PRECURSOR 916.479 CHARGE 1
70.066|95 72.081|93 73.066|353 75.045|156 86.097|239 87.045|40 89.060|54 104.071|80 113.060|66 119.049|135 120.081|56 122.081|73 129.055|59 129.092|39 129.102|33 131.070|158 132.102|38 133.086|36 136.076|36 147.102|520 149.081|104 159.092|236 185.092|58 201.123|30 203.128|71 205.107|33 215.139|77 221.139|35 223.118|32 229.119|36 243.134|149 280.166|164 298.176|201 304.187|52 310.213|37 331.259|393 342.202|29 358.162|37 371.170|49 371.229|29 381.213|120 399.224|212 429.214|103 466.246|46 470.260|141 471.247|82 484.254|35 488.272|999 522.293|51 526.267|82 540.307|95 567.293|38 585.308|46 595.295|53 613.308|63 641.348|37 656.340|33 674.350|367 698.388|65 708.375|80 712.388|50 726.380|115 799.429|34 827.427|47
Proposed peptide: LEWPSLTA - 0.99
Formula: C43H65N9O13; Protein match: Histone-binding protein RBBP4 (RBBP4, Q09028); Protein positions: 40-47; Neutral mass: 915.472 Da
Ion assignments:
y5 488.272
y6 674.350
imm. L/I 86.097
imm. W 159.092
PSLT internal 399.224
PSL internal 298.176
PSL-H2O internal 280.166
b2 243.134
y5-H2O 470.260
b6 726.380
b3 429.214
imm. P 70.066
b4 526.267
b6-H2O 708.375
a2 215.139
a6 698.388
PS internal 185.092
y3 304.187
WPS internal 371.170
b7 827.427
WPSL internal 484.254
y6-H2O 656.340
SL internal 201.123

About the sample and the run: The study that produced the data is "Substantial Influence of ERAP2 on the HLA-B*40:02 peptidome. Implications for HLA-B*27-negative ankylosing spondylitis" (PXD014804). Sampled organism(s): Homo sapiens. Sample details: strain: HMy2.C1R transfected with HLA-B*40:02; material: B lymphoblastoid cells; extract: HLA class I-bound peptides (W6/32 immunoaffinity, acid elution). The peptides were not produced by a protease digestion step. Peptides were fragmented with HCD and the spectra were recorded on Q Exactive.